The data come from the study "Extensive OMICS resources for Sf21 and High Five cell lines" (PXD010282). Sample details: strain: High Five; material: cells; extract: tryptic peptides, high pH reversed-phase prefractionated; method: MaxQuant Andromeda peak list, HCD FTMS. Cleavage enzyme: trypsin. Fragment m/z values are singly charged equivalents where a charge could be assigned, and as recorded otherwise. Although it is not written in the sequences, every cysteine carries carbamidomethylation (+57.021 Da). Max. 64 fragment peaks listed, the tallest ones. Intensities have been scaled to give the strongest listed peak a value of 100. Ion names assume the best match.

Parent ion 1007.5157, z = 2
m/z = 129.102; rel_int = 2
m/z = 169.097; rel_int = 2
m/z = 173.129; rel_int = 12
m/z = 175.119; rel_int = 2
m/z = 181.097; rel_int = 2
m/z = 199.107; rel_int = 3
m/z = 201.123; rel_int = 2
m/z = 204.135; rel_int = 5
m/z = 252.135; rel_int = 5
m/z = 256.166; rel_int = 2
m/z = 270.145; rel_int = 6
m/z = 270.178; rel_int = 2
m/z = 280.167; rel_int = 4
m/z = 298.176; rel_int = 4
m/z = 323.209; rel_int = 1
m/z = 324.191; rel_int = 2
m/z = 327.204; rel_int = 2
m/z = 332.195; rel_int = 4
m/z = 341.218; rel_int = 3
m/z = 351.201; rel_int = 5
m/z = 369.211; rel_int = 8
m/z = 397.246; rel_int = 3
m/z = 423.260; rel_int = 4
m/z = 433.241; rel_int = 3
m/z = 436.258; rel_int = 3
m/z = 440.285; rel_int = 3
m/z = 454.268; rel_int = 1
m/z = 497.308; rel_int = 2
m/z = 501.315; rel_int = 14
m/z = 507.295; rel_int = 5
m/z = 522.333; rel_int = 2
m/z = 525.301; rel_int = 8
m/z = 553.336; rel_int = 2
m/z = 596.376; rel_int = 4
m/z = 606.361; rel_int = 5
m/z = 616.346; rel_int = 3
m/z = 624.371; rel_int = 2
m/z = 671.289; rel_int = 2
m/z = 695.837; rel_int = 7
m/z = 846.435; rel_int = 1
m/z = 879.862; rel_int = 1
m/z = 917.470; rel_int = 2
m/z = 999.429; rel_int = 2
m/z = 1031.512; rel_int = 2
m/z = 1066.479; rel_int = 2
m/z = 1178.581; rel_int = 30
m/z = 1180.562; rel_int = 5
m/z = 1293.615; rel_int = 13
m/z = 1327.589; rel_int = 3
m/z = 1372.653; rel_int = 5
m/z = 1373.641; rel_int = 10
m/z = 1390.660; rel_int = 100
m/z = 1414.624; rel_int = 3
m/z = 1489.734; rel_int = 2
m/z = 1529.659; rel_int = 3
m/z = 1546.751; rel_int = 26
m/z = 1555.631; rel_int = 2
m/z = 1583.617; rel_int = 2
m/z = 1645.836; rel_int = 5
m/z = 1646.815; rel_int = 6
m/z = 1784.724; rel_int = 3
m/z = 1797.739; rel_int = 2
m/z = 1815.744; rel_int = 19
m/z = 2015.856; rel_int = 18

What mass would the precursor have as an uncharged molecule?
By the relation M = (m/z − 1.00728) × 2, M is 2013.017 Da.

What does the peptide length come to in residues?
20 amino acid residues.

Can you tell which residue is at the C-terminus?
Arginine [R].

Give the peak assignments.
1390.660 y13; 1178.581 y11; 1546.751 y15; 501.315 y5; 1293.615 y12; 173.129 int. TV-CO; 1373.641 y13-NH3; 525.301 b6; 369.211 b4; 695.837 y13++; 270.145 b3; 1645.836 y16; 507.295 b6-H2O; 351.201 b4-H2O; 1372.653 y13-H2O; 252.135 b3-H2O; 606.361 b7-H2O; 280.167 int. PTV-H2O; 596.376 a7; 298.176 int. PTV; 397.246 int. PTVV; 341.218 a4; 199.107 int. PT; 616.346 y6; 624.371 b7; 181.097 int. PT-H2O; 201.123 int. TV; 917.470 y9; 553.336 int. PTVVGV; 1031.512 y10; 256.166 int. VVG; 327.204 int. AAAL; 169.097 b2; 497.308 a6; 175.119 y1; 1489.734 y14; 846.435 y8; 454.268 int. PTVVG

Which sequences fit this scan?
APTVVGVPN(+0.98)FNATEDAAALR
Posterior probability: 99%

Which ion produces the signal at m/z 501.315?
You are looking at y5 at m/z 501.315, which corresponds to the last 5 residues (AAALR), charge 1+.

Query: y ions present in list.
y1, y5, y6, y8, y9, y10, y11, y12, y13, y14, y15 and y16.

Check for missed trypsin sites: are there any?
None.

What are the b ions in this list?
b2, b3, b4, b6 and b7.